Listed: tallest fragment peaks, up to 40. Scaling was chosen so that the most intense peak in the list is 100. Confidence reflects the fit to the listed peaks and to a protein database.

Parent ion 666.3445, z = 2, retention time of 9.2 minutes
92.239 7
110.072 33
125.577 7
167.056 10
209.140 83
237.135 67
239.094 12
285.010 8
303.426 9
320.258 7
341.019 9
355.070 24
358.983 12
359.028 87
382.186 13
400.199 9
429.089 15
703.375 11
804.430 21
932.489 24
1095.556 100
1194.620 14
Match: HVYQTGTANGKR
Match probability: 90%
Mods: none
Share of listed intensity explained: 62%
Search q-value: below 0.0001
Species: Bacillus atrophaeus
Fragment assignments:
m/z 110.072: imm(H)
m/z 209.140: a(2)
m/z 237.135: b(2)
m/z 382.186: b(3)-18
m/z 400.199: b(3)
m/z 804.430: y(8)
m/z 932.489: y(9)
m/z 1095.556: y(10)
m/z 1194.620: y(11)

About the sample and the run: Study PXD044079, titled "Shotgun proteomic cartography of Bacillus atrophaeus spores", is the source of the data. Sample origin: Bacillus atrophaeus ATCC 9372. Recorded for this sample: strain: ATCC 9372; material: spores; extract: SDS-PAGE single band, trypsin digest. The protease used was trypsin. Instrument of acquisition: Q Exactive HF.